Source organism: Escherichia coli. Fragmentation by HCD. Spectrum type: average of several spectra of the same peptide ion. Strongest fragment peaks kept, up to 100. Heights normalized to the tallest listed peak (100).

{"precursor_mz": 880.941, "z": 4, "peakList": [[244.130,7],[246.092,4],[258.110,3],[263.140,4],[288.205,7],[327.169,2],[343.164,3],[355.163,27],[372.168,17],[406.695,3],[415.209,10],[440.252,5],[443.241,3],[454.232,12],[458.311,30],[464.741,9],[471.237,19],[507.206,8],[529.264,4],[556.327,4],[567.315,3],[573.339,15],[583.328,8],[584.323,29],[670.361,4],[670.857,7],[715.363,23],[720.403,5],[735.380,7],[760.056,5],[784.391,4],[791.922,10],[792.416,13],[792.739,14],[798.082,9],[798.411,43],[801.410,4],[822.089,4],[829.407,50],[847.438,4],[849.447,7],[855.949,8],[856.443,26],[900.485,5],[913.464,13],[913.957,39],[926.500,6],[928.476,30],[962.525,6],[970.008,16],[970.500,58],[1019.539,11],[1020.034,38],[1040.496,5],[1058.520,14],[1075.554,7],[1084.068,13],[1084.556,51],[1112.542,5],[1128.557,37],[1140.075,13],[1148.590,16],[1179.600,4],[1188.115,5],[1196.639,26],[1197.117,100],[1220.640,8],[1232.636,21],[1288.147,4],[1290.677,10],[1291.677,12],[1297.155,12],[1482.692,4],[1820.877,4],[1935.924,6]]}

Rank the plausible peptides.
1. AHYVLMNVEAPQEVIDELETTFRFN(deam)DAVIR (99%)

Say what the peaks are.
m/z 246.092: int MN
m/z 258.110: int QE
m/z 263.140: int YV
m/z 288.205: y2
m/z 343.164: int NVE
m/z 355.163: int PQE
m/z 372.168: b3
m/z 406.695: b7-NH3(2+)
m/z 415.209: b7(2+)
m/z 443.241: a4
m/z 454.232: int PQEV
m/z 458.311: y4
m/z 464.741: b8(2+)
m/z 471.237: b4
m/z 529.264: b9(2+)
m/z 556.327: a5
m/z 567.315: int PQEVI
m/z 573.339: y5
m/z 584.323: b5
m/z 670.361: y6-H2O
m/z 670.857: y11(2+)
m/z 715.363: b6
m/z 735.380: y12(2+)
m/z 791.922: y13(2+)
m/z 792.416: y13(2+) 13C
m/z 798.411: y20(3+)
m/z 801.410: a7
m/z 822.089: y21(3+)
m/z 829.407: b7
m/z 847.438: y14-H2O(2+)
m/z 856.443: y14(2+)
m/z 900.485: a8
m/z 913.957: y15(2+)
m/z 928.476: b8
m/z 970.500: y16(2+)
m/z 1020.034: y17(2+)
m/z 1040.496: b9-NH3
m/z 1075.554: y18-H2O(2+)
m/z 1084.556: y18(2+)
m/z 1128.557: b10
m/z 1140.075: y19-NH3(2+)
m/z 1148.590: y19(2+)
m/z 1188.115: y20-H2O(2+)
m/z 1197.117: y20(2+)
m/z 1232.636: y21(2+)
m/z 1288.147: y22-H2O(2+)
m/z 1297.155: y22(2+)

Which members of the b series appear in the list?
b3, b4, b5, b6, b7, b8, b9 and b10.

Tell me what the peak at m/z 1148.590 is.
m/z 1148.590 is assigned as y19(2+), that is, the last 19 residues (QEVIDELETTFRFNDAVIR), charge 2+.